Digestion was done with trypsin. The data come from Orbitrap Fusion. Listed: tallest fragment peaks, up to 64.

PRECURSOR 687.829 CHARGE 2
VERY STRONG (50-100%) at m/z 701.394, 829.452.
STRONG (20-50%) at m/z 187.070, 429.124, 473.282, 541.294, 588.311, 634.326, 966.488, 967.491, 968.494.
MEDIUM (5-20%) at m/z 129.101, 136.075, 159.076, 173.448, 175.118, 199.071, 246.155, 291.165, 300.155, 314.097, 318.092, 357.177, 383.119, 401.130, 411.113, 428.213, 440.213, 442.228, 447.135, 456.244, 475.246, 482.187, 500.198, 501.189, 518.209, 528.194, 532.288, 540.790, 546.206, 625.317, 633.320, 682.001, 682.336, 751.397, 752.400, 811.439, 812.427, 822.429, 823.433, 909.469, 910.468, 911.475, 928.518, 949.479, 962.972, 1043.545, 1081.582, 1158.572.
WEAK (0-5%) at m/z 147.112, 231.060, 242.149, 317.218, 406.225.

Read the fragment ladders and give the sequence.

The precursor has m/z 687.829 and charge 2+, which gives a neutral mass of 1373.643 Da.

Here is the y series, read from the C-terminus and starting from water plus a proton (19.018):
y1 175.118: +156.100 = R
y2 246.155: +71.037 = A
y4 473.282: +227.127 = a gap that fits A + R, or L/I + N, or Q + V (order open)
y5 588.311: +115.029 = D
y6 701.394: +113.083 = L/I
y7 829.452: +128.058 = Q
y8 928.518: +99.066 = V
y9 1043.545: +115.027 = D
y10 1158.572: +115.027 = D
Remaining mass between the last y ion and MH+: 216.08 = a gap that fits C + L/I, or D + T, or E + S (order open)

The b series goes from the N-terminus, and its starting value is a proton (1.007):
b(n) 447.135: +446.128 = residues left unassigned
b(n) 546.206: +99.071 = V

Sequence with mass gaps: <216.08>DDVQLD<227.127>AR. L stands for leucine or isoleucine, which have the same mass.

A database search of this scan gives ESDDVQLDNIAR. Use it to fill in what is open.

ES accounts for the 216.08 gap (calc. 216.075).
NI accounts for the 227.127 gap (calc. 227.127).
Its calculated mass is 1373.642 Da, and the precursor gives 1373.643.

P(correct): 99%
Annotation: 175.118 (y1), 199.071 (b2-H2O), 231.060 (internal-DD), 242.149 (internal-QL), 246.155 (y2), 314.097 (b3-H2O), 318.092 (internal-SDD), 357.177 (internal-QLD), 406.225 (y7-H2O²⁺), 429.124 (b4-H2O), 447.135 (b4), 456.244 (internal-DVQL), 473.282 (y4), 518.209 (a5), 528.194 (b5-H2O), 546.206 (b5), 588.311 (y5), 701.394 (y6), 811.439 (y7-H2O), 812.427 (y7-NH3), 829.452 (y7), 928.518 (y8), 1043.545 (y9), 1158.572 (y10)